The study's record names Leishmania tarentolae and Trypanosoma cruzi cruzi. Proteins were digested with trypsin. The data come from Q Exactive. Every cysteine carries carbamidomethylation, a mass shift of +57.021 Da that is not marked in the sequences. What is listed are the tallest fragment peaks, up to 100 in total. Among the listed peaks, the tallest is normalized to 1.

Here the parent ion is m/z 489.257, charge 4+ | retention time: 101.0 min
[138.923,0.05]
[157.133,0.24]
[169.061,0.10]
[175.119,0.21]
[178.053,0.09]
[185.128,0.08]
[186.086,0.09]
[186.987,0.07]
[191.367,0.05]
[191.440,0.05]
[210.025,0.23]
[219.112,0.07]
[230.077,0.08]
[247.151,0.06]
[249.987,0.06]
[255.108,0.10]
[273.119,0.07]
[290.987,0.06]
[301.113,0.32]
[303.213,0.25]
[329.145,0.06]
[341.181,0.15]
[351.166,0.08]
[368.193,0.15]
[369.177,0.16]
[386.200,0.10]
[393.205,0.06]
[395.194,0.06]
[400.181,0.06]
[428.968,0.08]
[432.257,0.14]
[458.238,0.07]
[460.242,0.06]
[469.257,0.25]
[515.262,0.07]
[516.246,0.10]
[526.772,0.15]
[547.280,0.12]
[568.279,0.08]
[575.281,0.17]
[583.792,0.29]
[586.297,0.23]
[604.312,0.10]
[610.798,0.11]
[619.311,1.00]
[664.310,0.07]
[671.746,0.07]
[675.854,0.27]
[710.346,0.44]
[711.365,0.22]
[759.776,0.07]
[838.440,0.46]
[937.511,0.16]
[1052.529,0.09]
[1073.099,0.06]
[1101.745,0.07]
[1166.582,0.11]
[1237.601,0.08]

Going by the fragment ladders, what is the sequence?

Converting the precursor at m/z 489.257 (4+) to neutral mass gives 1952.999 Da.

The y-ion series, read from the C-terminus, with a start of 19.018 (water plus a proton):
y1 175.119: +156.101 = R
y2 303.213: +128.094 = K
y3 432.257: +129.044 = E
y4 547.280: +115.023 = D
y5 710.346: +163.066 = Y
y6 838.440: +128.094 = K
y7 937.511: +99.071 = V
y8 1052.529: +115.018 = D
y9 1166.582: +114.053 = N
y10 1237.601: +71.019 = A
Beyond the last y ion, up to the whole peptide (MH+): 716.41 = a stretch of undetermined residues

b ions, from the N-terminus, starting at a proton (1.007):
b2 186.086: +185.079 = perhaps A + N, or G + Q (order unknown)
b3 273.119: +87.033 = S
b4 386.200: +113.081 = L/I
b6 604.312: +218.112 = perhaps A + F (order unknown)

The complement of y 1237.601 lies 113.10 from b 604.312: L/I

Putting the steps together: (185.079 Da)SL(218.112 Da)LANDVKYDEKR. This is not a full sequence. L stands for leucine or isoleucine, which have the same mass.

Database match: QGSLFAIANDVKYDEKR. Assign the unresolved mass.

The gap of 185.079 is QG, calculated 185.080.
The gap of 218.112 is FA, calculated 218.106.
The whole peptide comes to 1952.996 Da, against 1952.999 measured.

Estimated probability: 0.99
Peak identities:
  157.13 AI-CO internal
  169.06 b2-NH3
  175.12 y1
  185.13 AI internal
  186.09 b2
  219.11 FA internal
  230.08 ND internal
  255.11 b3-H2O
  273.12 b3
  301.11 AND internal
  303.21 y2
  329.15 NDV internal
  368.19 b4-H2O
  369.18 b4-NH3
  386.20 b4
  400.18 ANDV internal
  432.26 y3
  469.26 y7++
  515.26 b5-H2O
  516.25 b5-NH3
  526.77 y8++
  547.28 y4
  575.28 y9-NH3++
  583.79 y9++
  586.30 b6-H2O
  604.31 b6
  610.80 y10-NH3++
  619.31 y10++
  675.85 y11++
  710.35 y5
  711.37 y12++
  838.44 y6
  937.51 y7
  1052.53 y8
  1166.58 y9
  1237.60 y10